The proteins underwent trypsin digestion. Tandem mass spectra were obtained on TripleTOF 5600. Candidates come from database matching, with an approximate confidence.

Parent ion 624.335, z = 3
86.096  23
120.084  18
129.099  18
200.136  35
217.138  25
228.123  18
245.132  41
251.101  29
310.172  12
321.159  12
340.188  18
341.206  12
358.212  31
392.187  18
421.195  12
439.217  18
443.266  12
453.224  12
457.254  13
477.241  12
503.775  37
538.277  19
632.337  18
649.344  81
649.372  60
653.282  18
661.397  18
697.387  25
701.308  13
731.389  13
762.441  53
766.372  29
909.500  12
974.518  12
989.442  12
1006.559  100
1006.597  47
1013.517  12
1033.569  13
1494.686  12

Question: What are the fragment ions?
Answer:
310.17  y2 +YK
439.22  y3 +E
649.34  y5 +PL
762.44  y6 +L
909.50  y7 +F
1006.56  y8 +P
503.78  y8++
766.37  b6
632.34  y5-NH3
200.14  a2
358.21  int(PFL)
697.39  int(PFLPLE)
86.10  imm. L/I

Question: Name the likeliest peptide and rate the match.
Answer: NLIDYFVPFLPLEYK (confidence 99%)

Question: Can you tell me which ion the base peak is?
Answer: At m/z 1006.559: y8, corresponding to the last 8 residues (PFLPLEYK), charge 1+.